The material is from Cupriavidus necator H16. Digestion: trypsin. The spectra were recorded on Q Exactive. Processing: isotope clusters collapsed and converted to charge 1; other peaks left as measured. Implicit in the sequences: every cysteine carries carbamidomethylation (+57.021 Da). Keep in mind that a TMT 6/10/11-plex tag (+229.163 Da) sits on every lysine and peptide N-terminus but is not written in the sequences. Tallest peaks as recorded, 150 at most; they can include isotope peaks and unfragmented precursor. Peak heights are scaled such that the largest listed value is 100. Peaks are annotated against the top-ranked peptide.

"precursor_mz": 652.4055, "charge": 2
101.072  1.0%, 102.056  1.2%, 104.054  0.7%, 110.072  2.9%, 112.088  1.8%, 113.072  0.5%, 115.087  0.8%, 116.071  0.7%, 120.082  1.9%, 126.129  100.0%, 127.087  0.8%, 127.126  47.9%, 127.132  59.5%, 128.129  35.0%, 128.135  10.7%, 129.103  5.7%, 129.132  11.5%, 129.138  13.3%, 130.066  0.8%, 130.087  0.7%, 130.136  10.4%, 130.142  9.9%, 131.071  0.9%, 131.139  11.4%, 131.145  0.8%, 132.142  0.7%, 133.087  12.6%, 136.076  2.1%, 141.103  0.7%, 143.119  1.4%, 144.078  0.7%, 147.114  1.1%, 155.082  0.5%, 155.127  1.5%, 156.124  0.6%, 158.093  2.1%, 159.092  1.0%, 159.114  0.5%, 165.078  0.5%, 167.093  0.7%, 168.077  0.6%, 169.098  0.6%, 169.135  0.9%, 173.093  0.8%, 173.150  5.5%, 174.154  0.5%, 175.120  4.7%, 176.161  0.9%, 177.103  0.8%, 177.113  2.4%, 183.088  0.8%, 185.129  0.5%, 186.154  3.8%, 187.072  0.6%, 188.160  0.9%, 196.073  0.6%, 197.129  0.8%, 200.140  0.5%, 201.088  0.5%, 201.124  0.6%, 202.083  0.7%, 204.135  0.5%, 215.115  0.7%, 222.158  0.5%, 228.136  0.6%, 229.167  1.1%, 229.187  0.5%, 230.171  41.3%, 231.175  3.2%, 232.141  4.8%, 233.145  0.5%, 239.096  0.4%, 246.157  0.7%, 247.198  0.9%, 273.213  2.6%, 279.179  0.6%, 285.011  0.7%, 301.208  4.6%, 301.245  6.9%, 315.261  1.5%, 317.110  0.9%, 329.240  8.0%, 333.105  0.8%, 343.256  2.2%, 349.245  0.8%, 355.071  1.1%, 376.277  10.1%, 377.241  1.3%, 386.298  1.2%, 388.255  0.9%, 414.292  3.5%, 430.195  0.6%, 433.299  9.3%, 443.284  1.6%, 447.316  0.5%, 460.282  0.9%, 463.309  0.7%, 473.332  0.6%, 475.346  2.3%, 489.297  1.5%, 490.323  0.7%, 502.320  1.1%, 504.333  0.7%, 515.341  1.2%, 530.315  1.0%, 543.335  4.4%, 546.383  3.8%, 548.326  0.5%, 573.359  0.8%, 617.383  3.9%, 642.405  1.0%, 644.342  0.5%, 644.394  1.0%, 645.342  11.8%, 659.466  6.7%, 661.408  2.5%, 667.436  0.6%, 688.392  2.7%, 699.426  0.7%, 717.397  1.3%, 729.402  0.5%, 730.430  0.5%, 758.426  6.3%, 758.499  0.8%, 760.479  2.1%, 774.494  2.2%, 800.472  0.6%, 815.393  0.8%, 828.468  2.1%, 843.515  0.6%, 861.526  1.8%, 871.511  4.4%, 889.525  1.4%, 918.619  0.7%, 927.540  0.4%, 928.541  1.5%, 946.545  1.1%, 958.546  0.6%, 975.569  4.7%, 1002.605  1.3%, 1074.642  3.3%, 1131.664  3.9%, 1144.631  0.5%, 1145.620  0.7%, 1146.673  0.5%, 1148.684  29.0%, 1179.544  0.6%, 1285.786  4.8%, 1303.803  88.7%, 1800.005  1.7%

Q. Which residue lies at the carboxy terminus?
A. Lysine (K)

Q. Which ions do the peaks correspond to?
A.
126.13	tag reporter
127.13	tag reporter
127.13	tag reporter
128.13	tag reporter
128.14	tag reporter
129.13	tag reporter
129.14	tag reporter
130.14	tag reporter
130.14	tag reporter
131.14	tag reporter
131.15	tag reporter
132.14	tag reporter iso1
230.17	tag ion
231.18	tag ion iso1
301.25	a1
317.11	internal NSD
329.24	b1
376.28	y1
430.20	internal NSDL
433.30	y2
443.28	b2
502.32	a3
530.32	b3
546.38	y3
645.34	b4
659.47	y4
730.43	a5
758.43	b5
774.49	y5
843.52	y6-H2O
861.53	y6
871.51	b6
928.54	b7
958.55	y7-NH3
975.57	y7
1303.80	precursor

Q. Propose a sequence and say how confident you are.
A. VNSDLIGK
Assignment confidence: 99%

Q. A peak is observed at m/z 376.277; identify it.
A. mz=376.277; ion=y1; description=the last residue (K), charge 1+